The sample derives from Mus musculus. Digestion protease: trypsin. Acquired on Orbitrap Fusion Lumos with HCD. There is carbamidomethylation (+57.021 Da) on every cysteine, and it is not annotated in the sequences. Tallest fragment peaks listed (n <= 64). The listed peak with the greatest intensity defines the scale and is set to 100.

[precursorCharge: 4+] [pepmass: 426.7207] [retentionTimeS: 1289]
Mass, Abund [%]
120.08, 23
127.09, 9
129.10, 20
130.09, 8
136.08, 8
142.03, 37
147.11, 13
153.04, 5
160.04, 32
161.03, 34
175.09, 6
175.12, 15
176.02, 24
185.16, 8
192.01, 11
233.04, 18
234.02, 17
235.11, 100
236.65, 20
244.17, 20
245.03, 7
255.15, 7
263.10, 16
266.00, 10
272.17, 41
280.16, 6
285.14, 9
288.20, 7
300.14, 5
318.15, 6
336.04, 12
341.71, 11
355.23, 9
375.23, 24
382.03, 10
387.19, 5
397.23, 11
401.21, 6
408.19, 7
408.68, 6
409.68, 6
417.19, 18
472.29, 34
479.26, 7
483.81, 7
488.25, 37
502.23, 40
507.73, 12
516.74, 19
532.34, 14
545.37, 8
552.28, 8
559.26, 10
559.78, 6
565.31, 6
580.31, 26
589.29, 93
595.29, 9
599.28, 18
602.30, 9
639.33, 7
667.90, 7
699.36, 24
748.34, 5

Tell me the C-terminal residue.
R = arginine.

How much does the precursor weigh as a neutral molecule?
(m/z − 1.00728) × 4 = 1702.854 Da.

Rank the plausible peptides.
FHEHIHSSGLSPSLR
Estimated confidence: 0.99
Lower-ranked matches: -

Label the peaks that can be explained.
imm. F 120.08
y1 175.12
y4++ 236.65
y5++ 280.16
b2 285.14
y2 288.20
y3 375.23
y4 472.29
b9-H2O++ 507.73
b9++ 516.74

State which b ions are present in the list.
b2 and b9.

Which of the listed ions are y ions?
y1, y2, y3, y4 and y5.

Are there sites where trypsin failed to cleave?
No missed sites.

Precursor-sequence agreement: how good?
The mass error is -0.2 ppm, as the calculated m/z is 426.7208.